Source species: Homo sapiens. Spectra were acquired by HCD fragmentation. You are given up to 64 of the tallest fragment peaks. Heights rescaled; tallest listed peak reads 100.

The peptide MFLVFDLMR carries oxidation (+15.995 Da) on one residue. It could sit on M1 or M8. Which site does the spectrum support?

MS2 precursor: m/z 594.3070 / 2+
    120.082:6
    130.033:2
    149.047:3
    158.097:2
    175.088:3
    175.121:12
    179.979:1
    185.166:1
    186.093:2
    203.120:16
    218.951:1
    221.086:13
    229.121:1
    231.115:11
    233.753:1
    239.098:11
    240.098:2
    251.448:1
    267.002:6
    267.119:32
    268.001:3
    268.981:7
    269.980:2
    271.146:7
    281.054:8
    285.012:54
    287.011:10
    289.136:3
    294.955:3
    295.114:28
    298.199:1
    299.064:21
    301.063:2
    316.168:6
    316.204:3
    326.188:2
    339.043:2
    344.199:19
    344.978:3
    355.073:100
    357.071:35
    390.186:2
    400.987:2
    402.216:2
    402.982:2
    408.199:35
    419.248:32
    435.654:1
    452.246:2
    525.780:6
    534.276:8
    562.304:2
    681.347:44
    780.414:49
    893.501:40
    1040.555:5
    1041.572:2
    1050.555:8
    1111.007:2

Modification site M1, peptide M(+15.99)FLVFDLMR. Ion evidence (y5+ at 681.347, y6+ at 780.414 and y7+ at 893.501) fits M1, not M8.

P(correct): 99%
Interpreted peaks:
120.082,F immonium
158.097,y1-NH3+
175.121,y1+
229.121,internal DL
231.115,b2-CH4SO+
267.119,a2+
289.136,y2-NH3+
295.114,b2+
344.199,b3-CH4SO+
390.186,b3-H2O+
408.199,b3+
419.248,y3+
534.276,y4+
562.304,precursor-CH4SO++
681.347,y5+
780.414,y6+
893.501,y7+